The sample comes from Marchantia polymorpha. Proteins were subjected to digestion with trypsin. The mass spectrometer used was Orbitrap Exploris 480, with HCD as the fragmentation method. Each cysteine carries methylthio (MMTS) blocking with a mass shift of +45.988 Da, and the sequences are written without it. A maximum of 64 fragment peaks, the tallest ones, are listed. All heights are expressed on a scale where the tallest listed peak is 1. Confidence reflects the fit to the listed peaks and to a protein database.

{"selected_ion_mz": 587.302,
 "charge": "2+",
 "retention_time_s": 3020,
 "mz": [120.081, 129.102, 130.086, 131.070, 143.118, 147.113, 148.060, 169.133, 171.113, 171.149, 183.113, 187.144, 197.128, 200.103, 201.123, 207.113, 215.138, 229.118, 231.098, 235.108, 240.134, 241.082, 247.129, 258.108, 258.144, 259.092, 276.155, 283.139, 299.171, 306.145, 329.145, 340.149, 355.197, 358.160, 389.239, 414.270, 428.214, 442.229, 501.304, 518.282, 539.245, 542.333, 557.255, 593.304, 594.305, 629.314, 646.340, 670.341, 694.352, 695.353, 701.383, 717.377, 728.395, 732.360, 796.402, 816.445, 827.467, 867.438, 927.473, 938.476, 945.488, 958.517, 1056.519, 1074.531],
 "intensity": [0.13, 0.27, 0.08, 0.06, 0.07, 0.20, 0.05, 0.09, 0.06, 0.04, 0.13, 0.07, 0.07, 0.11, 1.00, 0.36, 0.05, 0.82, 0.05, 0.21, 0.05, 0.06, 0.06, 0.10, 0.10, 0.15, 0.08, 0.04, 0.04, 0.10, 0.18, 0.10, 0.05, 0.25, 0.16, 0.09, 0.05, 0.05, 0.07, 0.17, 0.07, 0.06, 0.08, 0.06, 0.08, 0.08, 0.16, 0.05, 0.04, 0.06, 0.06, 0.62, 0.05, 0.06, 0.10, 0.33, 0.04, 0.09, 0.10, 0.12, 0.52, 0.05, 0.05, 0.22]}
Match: VEEVAQELEK (99%)
Modifications: none
Formula: C50H84N12O20
Calculated monoisotopic mass: 1172.5925 Da
Matched intensity: 69%
Cleavages seen: 9 of 9
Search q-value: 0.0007
Residues the ladder does not order: none
Identified fragments: {"201.123": "a2", "229.118": "b2", "717.377": "y6", "945.488": "y8", "816.445": "y7", "129.102": "y1-H2O", "358.160": "b3", "1074.531": "y9", "147.113": "y1", "329.145": "int(AQE)", "518.282": "y4", "389.239": "y3", "646.340": "y5", "259.092": "int(EE)", "200.103": "int(AQ)", "927.473": "y8-H2O", "258.108": "int(QE)", "340.149": "b3-H2O", "258.144": "y2-H2O", "276.155": "y2", "629.314": "y5-NH3", "130.086": "y1-NH3", "143.118": "int(VA-CO)", "241.082": "int(EE-H2O)", "171.113": "int(VA)", "231.098": "int(EE-CO)", "1056.519": "y9-H2O", "442.229": "int(AQEL)", "428.214": "int(EVAQ)", "299.171": "int(VAQ)"}